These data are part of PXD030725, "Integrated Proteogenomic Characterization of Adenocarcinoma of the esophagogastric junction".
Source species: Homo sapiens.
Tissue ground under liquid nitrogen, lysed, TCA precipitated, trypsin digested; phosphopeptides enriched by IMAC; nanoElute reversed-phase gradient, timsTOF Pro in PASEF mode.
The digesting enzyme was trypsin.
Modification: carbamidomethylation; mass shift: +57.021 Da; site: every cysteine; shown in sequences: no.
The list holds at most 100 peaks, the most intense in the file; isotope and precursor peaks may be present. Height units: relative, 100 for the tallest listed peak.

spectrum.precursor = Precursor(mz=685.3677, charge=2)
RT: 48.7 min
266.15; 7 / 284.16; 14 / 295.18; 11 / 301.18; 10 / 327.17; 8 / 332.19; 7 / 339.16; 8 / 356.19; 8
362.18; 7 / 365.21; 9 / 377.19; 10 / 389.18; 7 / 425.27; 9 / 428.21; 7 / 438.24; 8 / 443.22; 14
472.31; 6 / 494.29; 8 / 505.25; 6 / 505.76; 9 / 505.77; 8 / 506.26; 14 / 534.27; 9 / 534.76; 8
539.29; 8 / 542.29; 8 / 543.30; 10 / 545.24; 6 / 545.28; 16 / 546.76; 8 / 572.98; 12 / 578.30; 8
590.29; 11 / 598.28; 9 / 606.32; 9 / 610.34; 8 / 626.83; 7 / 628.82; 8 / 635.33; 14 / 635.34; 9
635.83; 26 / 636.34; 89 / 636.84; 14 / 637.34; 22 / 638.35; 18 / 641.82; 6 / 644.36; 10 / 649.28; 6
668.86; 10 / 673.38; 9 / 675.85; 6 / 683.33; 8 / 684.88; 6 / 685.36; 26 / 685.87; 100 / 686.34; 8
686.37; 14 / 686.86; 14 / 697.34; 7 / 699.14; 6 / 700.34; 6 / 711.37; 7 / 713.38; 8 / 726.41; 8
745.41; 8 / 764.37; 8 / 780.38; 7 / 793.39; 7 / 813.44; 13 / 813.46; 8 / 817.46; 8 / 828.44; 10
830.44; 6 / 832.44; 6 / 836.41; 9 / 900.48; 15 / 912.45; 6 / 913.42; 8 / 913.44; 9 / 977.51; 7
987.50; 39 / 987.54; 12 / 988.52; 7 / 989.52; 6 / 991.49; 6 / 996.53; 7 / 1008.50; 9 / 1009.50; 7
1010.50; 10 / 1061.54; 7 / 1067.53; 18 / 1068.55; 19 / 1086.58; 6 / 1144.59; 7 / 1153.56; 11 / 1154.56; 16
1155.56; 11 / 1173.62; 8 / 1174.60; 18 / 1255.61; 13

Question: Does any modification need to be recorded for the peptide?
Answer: No, none.

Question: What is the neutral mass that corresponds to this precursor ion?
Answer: From (m/z − 1.00728) × 2 we get 1368.721 Da.

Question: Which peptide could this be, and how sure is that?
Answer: VPSVSSSALVSSLH
Confidence: near certain

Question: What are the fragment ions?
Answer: 356.19 -> y3, 443.22 -> y4, 542.29 -> y5, 726.41 -> y7, 813.44 -> y8, 900.48 -> y9, 987.50 -> y10, 1086.58 -> y11, 1173.62 -> y12, 635.83 -> y13++, 284.16 -> b3, 828.44 -> b9, 1068.55 -> y11-H2O, 578.30 -> y12-H2O++, 626.83 -> y13-H2O++, 266.15 -> b3-H2O, 365.21 -> b4-H2O, 539.29 -> b6-H2O, 697.34 -> b8-H2O, 996.53 -> b11-H2O, 685.36 -> precursor++